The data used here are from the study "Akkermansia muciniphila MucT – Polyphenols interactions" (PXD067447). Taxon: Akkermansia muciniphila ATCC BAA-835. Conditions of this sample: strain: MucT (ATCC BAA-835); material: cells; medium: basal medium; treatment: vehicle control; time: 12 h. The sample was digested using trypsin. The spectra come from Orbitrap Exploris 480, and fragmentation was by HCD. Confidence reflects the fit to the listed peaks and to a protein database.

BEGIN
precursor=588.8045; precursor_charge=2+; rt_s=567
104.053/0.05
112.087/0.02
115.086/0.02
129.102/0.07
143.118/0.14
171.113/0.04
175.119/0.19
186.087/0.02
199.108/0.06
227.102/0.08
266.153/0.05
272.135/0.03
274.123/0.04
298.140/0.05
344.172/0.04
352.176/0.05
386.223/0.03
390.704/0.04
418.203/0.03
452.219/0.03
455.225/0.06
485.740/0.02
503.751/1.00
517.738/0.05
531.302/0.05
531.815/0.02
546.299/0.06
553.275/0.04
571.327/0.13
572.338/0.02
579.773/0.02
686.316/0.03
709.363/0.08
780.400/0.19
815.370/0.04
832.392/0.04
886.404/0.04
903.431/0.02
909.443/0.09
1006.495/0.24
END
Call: AVPEAYKQDR
How sure: 0.99
Competing matches: -
PTMs: none
Molecular formula: C51H81N15O17
Precursor error: +0.8 ppm
Bond coverage: 7 of 9
Protein's organism: Akkermansia muciniphila
Neutral mass: 1175.594 Da
Matched peaks: 175.119 is y1, 418.203 is y3, 546.299 is y4, 709.363 is y5, 780.400 is y6, 390.704 is y6++, 909.443 is y7, 455.225 is y7++, 1006.495 is y8, 503.751 is y8++, 171.113 is b2, 272.135 is y2-H2O, 143.118 is a2, 199.108 is internal PE-CO, 227.102 is internal PE, 298.140 is internal PEA, 112.087 is immonium R-NH3